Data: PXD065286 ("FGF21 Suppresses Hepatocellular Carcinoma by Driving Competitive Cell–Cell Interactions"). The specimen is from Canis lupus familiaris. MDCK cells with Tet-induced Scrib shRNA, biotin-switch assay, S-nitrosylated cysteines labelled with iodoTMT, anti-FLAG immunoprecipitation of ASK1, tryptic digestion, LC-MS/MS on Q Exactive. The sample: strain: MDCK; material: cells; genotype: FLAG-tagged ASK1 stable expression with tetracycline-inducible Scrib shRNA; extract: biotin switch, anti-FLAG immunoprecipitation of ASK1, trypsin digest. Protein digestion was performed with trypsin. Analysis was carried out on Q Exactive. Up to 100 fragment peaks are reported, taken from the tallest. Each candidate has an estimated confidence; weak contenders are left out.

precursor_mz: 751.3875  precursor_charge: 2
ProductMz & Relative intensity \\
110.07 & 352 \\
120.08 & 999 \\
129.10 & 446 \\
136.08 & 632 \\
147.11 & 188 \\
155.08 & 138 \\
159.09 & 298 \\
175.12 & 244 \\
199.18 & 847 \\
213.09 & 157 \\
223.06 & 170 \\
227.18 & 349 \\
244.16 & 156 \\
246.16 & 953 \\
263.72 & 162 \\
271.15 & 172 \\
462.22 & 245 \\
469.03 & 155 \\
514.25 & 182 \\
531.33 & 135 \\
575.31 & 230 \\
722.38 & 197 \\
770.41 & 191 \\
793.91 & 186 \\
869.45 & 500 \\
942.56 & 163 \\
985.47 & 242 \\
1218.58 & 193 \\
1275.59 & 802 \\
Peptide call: LLGSFDFFLTDAR (confident)
Mods: none; Calculated monoisotopic mass: 1500.7613 Da; Precursor error: -0.6 ppm; Explained intensity: 57%; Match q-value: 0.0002; Neutral mass: 1500.760 Da; Order not shown by the fragments: S4-D6, T10-D11
Ion assignments: immonium F (120.08); y2 (246.16); a2 (199.18); y11 (1275.59); y7 (869.45); b2 (227.18); y4 (462.22); y1 (175.12); y5 (575.31); y6 (722.38); y10 (1218.58)